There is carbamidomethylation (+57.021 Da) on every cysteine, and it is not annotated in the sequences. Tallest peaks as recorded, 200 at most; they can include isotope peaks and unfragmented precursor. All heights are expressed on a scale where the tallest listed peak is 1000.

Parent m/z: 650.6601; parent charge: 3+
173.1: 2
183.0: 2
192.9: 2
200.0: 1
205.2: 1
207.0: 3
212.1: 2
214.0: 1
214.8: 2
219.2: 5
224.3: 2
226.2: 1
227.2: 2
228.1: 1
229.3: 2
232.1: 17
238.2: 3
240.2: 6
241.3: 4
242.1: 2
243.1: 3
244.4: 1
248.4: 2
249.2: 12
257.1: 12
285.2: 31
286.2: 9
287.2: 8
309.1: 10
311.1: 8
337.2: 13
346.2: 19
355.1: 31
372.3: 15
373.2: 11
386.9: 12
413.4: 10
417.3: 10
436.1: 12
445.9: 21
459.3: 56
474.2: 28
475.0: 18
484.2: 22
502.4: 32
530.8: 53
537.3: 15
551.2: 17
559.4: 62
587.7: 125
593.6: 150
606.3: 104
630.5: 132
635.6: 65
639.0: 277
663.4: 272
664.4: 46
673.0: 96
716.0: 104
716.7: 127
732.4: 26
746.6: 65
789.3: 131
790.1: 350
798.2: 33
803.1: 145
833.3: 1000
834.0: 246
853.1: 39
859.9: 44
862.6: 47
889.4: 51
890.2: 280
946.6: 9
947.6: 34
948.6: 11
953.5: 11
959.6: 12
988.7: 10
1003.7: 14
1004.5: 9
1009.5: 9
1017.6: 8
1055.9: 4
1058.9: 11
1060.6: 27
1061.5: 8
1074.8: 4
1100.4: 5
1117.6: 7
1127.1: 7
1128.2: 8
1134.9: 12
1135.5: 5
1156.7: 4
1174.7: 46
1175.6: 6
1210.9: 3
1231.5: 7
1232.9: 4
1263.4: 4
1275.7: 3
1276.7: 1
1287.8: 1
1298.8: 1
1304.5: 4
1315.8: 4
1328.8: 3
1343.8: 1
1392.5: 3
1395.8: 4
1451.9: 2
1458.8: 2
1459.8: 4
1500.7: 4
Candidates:
1. NFRDDPAMIGGIGFLNGR 99%
Calculated mass: 1948.9578 Da | Mass error: +0.4 ppm | Share of listed intensity explained: 54% | Bonds covered: 9 of 17 | Protein: Acetyl-coenzyme A carboxylase carboxyl transferase subunit alpha (accA, A6QHN4) | Protein's organism: Staphylococcus aureus | Neutral mass: 1948.958 Da | Order not fixed by the main ion series: N1-M8, G17-R18
Peak labels:
y9++	445.9
y4	459.3
b8++	474.2
y10++	502.4
b9++	530.8
b11++	587.7
y5	606.3
b5-H2O	630.5
y6	663.4
y6 M+1	664.4
b13++	673.0
b14++	746.6
b7-H2O	798.2
b15++	803.1
y8	833.3
b16++	859.9
y9	890.2
b8	947.6
b8 M+1	948.6
b9	1060.6
b9 M+1	1061.5
b11	1174.7
b11 M+1	1175.6

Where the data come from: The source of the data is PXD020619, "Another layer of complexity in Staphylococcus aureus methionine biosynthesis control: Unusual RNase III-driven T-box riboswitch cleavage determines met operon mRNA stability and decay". The sample originates from Staphylococcus aureus subsp. aureus str. Newman. Conditions of this sample: strain: Newman; material: cells; medium: chemically defined medium without methionine; treatment: methionine addition after methionine deprivation; dose: 10 mM methionine. The peptides come from proteins digested with trypsin. MS2 resolution: low (0.5 m/z tolerance).